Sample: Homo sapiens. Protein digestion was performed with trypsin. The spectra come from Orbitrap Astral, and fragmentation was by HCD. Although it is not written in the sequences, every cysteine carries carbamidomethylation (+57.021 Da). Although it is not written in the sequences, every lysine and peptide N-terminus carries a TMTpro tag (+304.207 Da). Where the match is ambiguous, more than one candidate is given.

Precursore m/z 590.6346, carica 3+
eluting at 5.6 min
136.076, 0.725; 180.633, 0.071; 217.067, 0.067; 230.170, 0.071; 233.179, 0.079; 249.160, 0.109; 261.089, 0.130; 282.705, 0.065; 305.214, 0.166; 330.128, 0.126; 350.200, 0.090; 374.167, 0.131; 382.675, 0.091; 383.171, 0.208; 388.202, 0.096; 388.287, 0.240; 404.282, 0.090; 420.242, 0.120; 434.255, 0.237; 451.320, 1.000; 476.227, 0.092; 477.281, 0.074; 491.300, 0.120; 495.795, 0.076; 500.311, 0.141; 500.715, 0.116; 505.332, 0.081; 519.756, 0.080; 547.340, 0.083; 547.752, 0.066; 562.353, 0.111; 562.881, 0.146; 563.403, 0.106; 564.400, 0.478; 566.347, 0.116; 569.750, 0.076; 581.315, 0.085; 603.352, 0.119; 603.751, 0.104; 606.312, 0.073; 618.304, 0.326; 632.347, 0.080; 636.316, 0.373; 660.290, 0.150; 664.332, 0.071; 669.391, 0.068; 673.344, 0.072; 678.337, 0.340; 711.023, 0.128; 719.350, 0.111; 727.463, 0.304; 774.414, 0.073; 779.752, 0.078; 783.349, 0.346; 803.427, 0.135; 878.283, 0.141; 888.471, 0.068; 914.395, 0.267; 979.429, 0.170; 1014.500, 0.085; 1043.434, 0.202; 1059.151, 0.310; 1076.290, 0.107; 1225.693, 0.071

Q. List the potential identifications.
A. EDSM[Oxidation]MEYLK (good, 95%) or EDSMM[Oxidation]EYLK (speculative, 5%)
The fragments leave the site open.

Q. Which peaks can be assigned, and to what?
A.
451.320,y1 +K
564.400,y2 +L
282.705,y2++
727.463,y3 +Y
434.255,b1 +E
636.316,b3 +DS
783.349,b4 +M[Oxidation]
914.395,b5 +M
1043.434,b6 +E
420.242,y4-NH3++
618.304,b3-H2O
719.350,b4-CH4SO
979.429,b6-CH4SO
261.089,ME internal
136.076,immonium Y
305.214,tag ion

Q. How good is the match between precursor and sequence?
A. -3.0 ppm, based on a calculated m/z of 590.6364.

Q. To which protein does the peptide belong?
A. Radixin (RDX, P35241), residues 185 to 193.

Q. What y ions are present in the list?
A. y1, y2 and y3.